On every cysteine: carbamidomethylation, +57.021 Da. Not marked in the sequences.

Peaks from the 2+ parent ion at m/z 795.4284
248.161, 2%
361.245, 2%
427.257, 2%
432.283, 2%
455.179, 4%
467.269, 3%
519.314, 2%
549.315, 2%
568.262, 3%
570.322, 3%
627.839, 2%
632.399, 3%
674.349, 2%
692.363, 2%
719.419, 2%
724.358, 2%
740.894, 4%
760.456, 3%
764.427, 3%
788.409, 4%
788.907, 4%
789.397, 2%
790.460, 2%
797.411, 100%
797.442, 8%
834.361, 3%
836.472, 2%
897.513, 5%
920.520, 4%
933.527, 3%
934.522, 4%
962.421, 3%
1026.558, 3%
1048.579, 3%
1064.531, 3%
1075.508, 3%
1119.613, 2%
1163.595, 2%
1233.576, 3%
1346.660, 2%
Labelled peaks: -
Candidates: unassigned

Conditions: The sample under study is from Adineta vaga. Conditions of this sample: material: whole animal soluble protein extract. The digesting enzyme was trypsin. Instrument used: timsTOF Pro.